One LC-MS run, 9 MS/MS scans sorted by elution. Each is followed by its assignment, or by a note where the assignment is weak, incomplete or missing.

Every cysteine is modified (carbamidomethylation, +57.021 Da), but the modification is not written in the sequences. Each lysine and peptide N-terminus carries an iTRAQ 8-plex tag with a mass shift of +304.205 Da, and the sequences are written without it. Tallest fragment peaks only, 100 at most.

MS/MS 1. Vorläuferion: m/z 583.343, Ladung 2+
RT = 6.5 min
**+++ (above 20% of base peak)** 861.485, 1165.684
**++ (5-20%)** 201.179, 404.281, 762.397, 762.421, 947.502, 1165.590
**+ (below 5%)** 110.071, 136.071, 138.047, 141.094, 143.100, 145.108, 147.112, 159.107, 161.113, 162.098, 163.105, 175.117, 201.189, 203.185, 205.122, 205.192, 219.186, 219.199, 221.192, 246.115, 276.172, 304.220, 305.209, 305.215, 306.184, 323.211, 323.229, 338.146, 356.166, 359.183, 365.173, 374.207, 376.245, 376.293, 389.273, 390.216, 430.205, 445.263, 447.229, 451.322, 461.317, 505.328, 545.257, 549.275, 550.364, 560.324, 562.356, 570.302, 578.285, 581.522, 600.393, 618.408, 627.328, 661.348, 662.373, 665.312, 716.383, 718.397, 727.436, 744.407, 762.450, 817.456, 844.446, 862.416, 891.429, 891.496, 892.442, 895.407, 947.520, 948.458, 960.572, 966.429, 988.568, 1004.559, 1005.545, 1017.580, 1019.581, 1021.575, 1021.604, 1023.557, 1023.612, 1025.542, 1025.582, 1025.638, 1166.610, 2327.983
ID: VTITGSQR
Conf.: 0.65
Marked peaks: 175.117 = y1, 376.293 = a1, 390.216 = y3, 404.281 = b1, 430.205 = y4-NH3, 447.229 = y4, 505.328 = b2, 600.393 = b3-H2O, 618.408 = b3, 744.407 = y7-H2O, 762.421 = y7, 1165.684 = precursor

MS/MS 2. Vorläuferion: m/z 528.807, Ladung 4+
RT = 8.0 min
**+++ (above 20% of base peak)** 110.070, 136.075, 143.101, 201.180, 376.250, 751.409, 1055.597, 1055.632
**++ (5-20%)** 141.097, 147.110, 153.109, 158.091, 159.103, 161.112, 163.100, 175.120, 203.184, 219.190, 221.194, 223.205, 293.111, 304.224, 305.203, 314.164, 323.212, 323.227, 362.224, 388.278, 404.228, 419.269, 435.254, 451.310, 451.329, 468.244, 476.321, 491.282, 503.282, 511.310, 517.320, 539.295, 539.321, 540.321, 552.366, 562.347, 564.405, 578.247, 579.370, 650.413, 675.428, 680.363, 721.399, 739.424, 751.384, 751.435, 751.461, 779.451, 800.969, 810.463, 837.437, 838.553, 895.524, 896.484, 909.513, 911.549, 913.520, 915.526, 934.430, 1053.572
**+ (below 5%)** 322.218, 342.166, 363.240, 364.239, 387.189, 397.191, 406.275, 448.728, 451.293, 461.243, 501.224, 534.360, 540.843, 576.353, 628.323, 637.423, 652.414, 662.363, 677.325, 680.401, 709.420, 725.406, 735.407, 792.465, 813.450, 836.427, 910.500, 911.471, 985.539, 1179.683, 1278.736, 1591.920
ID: not identified

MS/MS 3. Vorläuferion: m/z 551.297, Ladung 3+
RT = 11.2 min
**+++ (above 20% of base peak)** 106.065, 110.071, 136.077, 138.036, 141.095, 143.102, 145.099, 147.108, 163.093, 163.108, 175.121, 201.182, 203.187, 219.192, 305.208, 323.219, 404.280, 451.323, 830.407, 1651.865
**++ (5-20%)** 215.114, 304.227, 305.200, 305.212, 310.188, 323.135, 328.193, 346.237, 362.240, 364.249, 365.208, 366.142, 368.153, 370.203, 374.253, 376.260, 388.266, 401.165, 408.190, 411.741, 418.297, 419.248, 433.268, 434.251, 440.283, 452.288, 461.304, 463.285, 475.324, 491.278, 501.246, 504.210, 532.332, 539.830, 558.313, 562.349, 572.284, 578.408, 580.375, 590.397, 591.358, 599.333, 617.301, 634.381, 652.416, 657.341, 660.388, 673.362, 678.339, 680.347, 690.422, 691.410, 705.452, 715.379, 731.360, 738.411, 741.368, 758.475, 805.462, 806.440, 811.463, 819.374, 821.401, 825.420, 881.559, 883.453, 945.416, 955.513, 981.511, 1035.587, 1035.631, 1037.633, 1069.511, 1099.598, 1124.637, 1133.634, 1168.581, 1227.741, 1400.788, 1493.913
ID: FRVDVNAQENR
Conf.: 0.30
Marked peaks: 175.121 = y1, 305.212 = whole tag, 411.741 = b4++, 452.288 = b1, 591.358 = b2-NH3, 617.301 = y5, 673.362 = b9-H2O++, 690.422 = b3-NH3, 805.462 = b4-NH3, 830.407 = y7, 1035.587 = b6

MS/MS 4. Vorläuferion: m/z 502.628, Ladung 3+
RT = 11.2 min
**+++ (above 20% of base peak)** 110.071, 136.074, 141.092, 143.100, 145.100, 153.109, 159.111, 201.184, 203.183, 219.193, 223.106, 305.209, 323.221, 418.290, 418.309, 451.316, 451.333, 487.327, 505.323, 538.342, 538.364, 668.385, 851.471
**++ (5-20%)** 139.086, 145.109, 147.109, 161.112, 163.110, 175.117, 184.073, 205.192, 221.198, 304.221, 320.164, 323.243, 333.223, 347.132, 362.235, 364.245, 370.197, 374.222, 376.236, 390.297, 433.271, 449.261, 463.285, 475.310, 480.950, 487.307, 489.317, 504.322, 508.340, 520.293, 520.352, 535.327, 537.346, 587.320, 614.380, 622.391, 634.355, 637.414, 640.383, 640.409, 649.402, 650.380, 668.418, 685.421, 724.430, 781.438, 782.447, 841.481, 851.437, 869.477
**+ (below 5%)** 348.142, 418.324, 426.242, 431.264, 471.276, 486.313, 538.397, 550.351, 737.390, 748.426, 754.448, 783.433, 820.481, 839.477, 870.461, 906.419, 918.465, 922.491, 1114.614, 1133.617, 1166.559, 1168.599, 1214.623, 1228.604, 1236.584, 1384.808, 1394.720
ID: ISYNSVSK
Conf.: 0.95
Marked peaks: 136.074 = imm. Y, 305.209 = whole tag, 390.297 = a1, 418.290 = b1, 451.316 = y1, 487.327 = b2-H2O, 505.323 = b2, 538.342 = y2, 637.414 = y3, 640.409 = a3, 650.380 = b3-H2O, 668.385 = b3, 724.430 = y4, 782.447 = b4, 820.481 = y5-H2O, 851.471 = b5-H2O, 869.477 = b5

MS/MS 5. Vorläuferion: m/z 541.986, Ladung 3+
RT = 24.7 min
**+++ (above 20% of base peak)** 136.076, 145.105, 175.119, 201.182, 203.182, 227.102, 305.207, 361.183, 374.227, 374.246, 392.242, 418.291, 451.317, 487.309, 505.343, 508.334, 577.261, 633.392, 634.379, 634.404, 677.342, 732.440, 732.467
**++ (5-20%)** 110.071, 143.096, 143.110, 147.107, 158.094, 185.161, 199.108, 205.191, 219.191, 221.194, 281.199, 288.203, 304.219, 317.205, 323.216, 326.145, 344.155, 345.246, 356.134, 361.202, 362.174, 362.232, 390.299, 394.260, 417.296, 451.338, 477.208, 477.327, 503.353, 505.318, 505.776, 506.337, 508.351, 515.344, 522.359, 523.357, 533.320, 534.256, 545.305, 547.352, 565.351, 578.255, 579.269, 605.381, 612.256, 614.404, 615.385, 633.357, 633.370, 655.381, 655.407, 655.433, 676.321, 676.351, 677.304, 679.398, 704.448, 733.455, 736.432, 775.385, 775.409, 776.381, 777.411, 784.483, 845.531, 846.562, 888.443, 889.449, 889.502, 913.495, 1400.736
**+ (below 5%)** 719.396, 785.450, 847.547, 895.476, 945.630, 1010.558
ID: IPVPEEFGK
Conf.: 0.90
Protein: GDSL esterase/lipase (Ahy_A10g050466, A0A445B9I7)
Marked peaks: 390.299 = a1, 418.291 = b1, 451.317 = y1, 505.776 = y6++, 508.334 = y2, 515.344 = b2, 655.407 = y3, 895.476 = y5-H2O, 913.495 = y5, 1010.558 = y6

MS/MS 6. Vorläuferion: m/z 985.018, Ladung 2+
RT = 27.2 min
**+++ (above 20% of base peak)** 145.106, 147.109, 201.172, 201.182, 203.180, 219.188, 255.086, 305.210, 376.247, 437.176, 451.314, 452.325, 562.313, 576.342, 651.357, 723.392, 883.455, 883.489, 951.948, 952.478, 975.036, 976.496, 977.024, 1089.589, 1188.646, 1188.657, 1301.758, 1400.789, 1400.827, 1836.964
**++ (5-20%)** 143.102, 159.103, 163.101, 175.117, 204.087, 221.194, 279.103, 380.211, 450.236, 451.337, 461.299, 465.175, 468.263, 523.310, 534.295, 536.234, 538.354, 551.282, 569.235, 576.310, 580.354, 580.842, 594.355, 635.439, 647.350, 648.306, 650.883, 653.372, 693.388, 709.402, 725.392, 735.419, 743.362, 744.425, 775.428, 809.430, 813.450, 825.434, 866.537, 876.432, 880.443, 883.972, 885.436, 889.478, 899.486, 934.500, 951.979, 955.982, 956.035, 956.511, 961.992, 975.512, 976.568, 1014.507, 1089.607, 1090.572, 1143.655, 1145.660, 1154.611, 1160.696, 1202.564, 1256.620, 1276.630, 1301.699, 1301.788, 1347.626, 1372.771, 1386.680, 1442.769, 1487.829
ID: not identified

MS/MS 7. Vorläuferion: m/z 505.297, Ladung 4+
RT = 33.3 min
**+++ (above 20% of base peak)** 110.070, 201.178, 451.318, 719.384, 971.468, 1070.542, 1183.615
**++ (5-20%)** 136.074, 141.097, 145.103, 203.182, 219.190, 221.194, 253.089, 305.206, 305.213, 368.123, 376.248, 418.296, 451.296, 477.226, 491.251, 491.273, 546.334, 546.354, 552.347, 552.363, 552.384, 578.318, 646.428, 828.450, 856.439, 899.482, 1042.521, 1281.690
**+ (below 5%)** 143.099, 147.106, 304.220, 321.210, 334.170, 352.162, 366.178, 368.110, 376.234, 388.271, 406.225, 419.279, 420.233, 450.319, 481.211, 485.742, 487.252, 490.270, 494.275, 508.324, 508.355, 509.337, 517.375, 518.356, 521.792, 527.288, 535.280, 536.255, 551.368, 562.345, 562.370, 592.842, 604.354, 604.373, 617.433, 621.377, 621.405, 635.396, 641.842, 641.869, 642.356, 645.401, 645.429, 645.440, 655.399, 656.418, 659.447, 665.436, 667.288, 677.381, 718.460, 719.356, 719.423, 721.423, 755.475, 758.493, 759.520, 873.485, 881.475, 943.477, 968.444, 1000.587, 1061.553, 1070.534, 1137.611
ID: no confident match

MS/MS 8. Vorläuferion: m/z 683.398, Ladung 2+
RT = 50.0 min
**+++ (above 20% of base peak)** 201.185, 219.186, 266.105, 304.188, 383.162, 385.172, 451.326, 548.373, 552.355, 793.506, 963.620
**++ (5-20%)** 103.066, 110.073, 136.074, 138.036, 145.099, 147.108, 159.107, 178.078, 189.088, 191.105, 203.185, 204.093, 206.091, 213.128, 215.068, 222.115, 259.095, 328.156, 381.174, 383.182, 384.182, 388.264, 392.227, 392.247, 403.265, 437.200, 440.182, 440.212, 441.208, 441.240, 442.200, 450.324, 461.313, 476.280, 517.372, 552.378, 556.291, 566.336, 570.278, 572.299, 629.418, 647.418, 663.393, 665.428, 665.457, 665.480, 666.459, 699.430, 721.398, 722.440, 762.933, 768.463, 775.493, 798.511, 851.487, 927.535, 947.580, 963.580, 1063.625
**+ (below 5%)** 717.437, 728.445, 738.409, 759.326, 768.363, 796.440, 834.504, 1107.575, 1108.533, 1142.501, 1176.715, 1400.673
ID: unknown

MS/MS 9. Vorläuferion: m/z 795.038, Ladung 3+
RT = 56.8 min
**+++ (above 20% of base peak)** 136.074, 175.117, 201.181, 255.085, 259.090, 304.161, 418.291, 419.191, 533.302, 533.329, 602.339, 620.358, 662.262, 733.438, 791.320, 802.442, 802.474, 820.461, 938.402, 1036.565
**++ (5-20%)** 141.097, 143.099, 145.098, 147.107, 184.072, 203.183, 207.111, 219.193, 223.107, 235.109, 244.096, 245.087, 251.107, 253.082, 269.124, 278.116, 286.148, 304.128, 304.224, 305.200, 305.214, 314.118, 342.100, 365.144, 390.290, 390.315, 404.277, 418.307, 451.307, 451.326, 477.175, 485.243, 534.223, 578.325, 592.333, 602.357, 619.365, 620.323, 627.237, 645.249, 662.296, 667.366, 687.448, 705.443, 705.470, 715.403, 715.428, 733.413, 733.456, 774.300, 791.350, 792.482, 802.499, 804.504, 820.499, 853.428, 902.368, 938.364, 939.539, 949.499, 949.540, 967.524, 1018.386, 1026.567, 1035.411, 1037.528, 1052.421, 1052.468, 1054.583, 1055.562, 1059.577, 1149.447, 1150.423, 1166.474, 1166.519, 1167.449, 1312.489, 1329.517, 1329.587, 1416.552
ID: no peptide assigned

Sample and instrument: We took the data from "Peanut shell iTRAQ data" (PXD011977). Taxon: Arachis hypogaea. iTRAQ-labelled peptides pooled, fractionated by high-pH (pH 9.8) reversed-phase HPLC on a Prominence system, fractions analysed on a TripleTOF 5600. Proteins were digested with trypsin. The data come from TripleTOF 5600.